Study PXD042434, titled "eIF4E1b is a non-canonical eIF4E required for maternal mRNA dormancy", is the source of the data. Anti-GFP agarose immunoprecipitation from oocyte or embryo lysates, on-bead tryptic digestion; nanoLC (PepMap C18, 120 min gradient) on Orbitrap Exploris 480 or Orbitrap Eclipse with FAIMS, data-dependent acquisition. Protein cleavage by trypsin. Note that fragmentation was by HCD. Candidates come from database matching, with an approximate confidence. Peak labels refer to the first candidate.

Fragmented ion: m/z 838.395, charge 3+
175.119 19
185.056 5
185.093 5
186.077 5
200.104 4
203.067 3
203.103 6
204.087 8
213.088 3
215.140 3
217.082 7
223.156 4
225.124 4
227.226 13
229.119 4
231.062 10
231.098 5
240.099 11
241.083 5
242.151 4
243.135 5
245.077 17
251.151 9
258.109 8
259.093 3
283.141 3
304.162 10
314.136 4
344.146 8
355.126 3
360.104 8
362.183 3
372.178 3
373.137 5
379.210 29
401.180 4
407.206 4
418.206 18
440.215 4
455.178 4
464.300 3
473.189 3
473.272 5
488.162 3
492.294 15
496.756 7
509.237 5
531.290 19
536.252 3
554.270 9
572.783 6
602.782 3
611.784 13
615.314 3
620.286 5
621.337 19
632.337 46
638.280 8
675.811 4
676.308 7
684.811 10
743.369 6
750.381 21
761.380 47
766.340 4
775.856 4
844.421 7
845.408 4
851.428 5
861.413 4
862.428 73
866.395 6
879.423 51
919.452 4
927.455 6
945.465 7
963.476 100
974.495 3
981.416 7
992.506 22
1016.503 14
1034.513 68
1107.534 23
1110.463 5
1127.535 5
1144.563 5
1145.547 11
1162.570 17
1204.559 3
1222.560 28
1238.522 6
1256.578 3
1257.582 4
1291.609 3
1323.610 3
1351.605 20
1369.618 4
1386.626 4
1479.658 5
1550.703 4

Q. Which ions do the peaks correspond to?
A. 175.119 = y1, 185.093 = int(TT-H2O), 200.104 = int(QA), 203.067 = int(DD-CO), 203.103 = int(TT), 213.088 = int(TE-H2O), 215.140 = int(TL), 217.082 = int(DE-CO), 223.156 = int(HL-CO), 225.124 = b2-NH3, 229.119 = int(LD), 231.062 = int(DD), 231.098 = int(TE), 240.099 = int(EQ-H2O), 241.083 = int(EE-H2O), 242.151 = b2, 243.135 = int(LE), 245.077 = int(DE), 251.151 = int(HL), 258.109 = int(EQ), 259.093 = int(EE), 304.162 = y2, 344.146 = int(LDD), 355.126 = int(DEQ-H2O), 360.104 = int(DDE), 362.183 = b3-NH3, 372.178 = int(LEE), 373.137 = int(DEQ), 379.210 = b3, 401.180 = y3-NH3, 418.206 = y3, 440.215 = b7²⁺, 464.300 = a4, 473.189 = int(ELDD), 488.162 = int(DDEQ), 492.294 = b4, 496.756 = b8²⁺, 509.237 = int(HLEE), 531.290 = y4, 554.270 = b9²⁺, 572.783 = y10-H2O²⁺, 602.782 = b10-H2O²⁺, 611.784 = b10²⁺, 615.314 = y5-NH3, 621.337 = b5, 632.337 = y5, 676.308 = b11²⁺, 743.369 = y6-H2O, 750.381 = b6, 761.380 = y6, 775.856 = b13²⁺, 844.421 = y7-H2O, 845.408 = y7-NH3, 851.428 = a7, 861.413 = b7-H2O, 862.428 = y7, 879.423 = b7, 945.465 = y8-H2O, 963.476 = y8, 974.495 = b8-H2O, 992.506 = b8, 1016.503 = y9-H2O, 1034.513 = y9, 1107.534 = b9, 1144.563 = y10-H2O, 1145.547 = y10-NH3, 1162.570 = y10, 1204.559 = b10-H2O, 1222.560 = b10, 1291.609 = y11, 1323.610 = a11, 1351.605 = b11, 1479.658 = b12, 1550.703 = b13

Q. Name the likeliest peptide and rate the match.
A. {"IQHLEEELDDEQATTETLNER": "99%"}

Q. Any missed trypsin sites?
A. None were missed.

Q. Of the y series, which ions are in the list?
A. y1, y2, y3, y4, y5, y6, y7, y8, y9, y10 and y11.